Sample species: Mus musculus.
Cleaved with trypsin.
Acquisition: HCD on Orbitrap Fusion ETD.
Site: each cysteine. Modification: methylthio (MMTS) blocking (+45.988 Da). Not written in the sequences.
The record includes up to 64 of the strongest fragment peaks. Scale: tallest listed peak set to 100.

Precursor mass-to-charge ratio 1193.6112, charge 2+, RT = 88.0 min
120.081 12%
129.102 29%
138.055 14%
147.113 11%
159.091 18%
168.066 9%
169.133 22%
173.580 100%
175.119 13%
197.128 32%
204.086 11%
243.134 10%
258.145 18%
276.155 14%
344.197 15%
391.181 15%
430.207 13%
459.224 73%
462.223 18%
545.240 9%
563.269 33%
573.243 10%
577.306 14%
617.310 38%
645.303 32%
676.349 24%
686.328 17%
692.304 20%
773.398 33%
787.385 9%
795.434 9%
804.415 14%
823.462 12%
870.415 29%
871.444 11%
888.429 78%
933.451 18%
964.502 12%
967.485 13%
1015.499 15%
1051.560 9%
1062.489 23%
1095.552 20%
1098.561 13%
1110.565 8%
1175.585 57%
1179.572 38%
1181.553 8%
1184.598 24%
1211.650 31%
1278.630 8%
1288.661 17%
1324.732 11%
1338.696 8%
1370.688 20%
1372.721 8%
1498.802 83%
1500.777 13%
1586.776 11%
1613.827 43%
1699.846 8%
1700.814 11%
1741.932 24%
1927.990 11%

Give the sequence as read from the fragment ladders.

The 2+ precursor ion, m/z 1193.6112, has neutral mass 2385.208 Da.

Reading from the C-terminal end, the y series starts at water plus a proton (19.018):
y1 147.113: +128.095 = K
y2 276.155: +129.042 = E
y3 391.181: +115.026 = D
y4 462.223: +71.042 = A
y5 563.269: +101.046 = T
y6 676.349: +113.080 = L/I
y7 804.415: +128.066 = Q
y8 933.451: +129.036 = E
y9 1062.489: +129.038 = E
y10 1175.585: +113.096 = L/I
y11 1288.661: +113.076 = L/I
y13 1498.802: +210.141 = maybe L/I + P; order not shown
y14 1613.827: +115.025 = D
y15 1741.932: +128.105 = K
From: last y ion; to: whole peptide (MH+); difference: 644.28 = residues left unassigned

b ladder (N-terminus first), start = proton (1.007):
b2 197.128: +196.121 = maybe P + V; order not shown
b3 344.197: +147.069 = F
b4 459.224: +115.027 = D
b5 645.303: +186.079 = W
b6 773.398: +128.095 = K
b7 888.429: +115.031 = D
b9 1098.561: +210.132 = maybe L/I + P; order not shown
b10 1211.650: +113.089 = L/I
b11 1324.732: +113.082 = L/I

The steps fix (196.121 Da)FDWKD(210.132 Da)LLEEQLTADEK, where a mass stands for residues that they leave open. L = Leu or Ile.

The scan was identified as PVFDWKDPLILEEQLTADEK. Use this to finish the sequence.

PV accounts for the 196.121 gap (calc. 196.121).
PL accounts for the 210.132 gap (calc. 210.137).
Calculated mass 2385.210 Da; observed 2385.208 Da.

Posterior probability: 99%
Labelled peaks: 1498.802 = y13 | 888.429 = b7 | 459.224 = b4 | 1175.585 = y10 | 1613.827 = y14 | 617.310 = a5 | 773.398 = b6 | 563.269 = y5 | 645.303 = b5 | 197.128 = b2 | 1211.650 = b10 | 870.415 = b7-H2O | 129.102 = y1-H2O | 1741.932 = y15 | 1184.598 = precursor-H2O 2+ | 676.349 = y6 | 1062.489 = y9 | 169.133 = a2 | 1095.552 = y18 2+ | 933.451 = y8 | 258.145 = y2-H2O | 159.091 = Imm-W | 462.223 = y4 | 1288.661 = y11 | 391.181 = y3 | 344.197 = b3 | 804.415 = y7 | 276.155 = y2 | 430.207 = DWK internal | 1098.561 = b9 | 964.502 = y16 2+ | 120.081 = Imm-F | 1927.990 = y16 | 147.113 = y1 | 1324.732 = b11 | 243.134 = LE internal | 545.240 = DWKD internal | 787.385 = y7-NH3